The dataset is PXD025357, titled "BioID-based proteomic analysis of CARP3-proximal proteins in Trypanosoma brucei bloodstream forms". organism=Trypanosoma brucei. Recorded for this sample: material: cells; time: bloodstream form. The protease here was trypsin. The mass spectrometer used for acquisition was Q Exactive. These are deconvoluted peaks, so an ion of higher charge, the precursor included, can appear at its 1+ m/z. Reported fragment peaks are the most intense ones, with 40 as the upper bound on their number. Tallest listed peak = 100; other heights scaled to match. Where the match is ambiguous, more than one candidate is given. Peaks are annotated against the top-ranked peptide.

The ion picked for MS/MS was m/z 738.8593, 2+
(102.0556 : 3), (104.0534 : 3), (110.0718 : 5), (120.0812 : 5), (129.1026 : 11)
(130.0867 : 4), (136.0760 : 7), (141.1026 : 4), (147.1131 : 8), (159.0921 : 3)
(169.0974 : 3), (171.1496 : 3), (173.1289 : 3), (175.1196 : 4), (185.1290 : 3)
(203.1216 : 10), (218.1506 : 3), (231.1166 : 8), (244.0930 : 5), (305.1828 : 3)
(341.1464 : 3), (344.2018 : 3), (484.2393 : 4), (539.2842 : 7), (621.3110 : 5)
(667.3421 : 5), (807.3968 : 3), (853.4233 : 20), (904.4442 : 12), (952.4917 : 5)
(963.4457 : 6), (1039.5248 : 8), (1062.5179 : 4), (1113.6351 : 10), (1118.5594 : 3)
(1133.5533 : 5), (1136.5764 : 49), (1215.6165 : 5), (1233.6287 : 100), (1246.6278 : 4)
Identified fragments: 147.1131 -> y1 +K; 218.1506 -> y2 +A; 305.1828 -> y3 +S; 539.2842 -> y5 +SF; 667.3421 -> y6 +Q; 853.4233 -> y7 +W; 952.4917 -> y8 +V; 1039.5248 -> y9 +S; 1136.5764 -> y10 +P; 1233.6287 -> y11 +P; 244.0930 -> b3 +GDA; 341.1464 -> b4 +P; 129.1026 -> y1-H2O; 130.0867 -> y1-NH3; 1118.5594 -> y10-H2O; 1215.6165 -> y11-H2O; 141.1026 -> internal AP-CO; 169.0974 -> internal AP; 120.0812 -> imm. F; 159.0921 -> imm. W
Peptide matches:
  GDAPPSVWQSFSAK - 99%
Modified residues: none
Elemental formula: C67H97N17O21
Calculated monoisotopic mass: 1475.7045 Da
Bonds covered: 10 of 13
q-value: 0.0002
Precursor neutral mass: 1475.704 Da
Residues the ladder does not order: G1-A3, S10-F11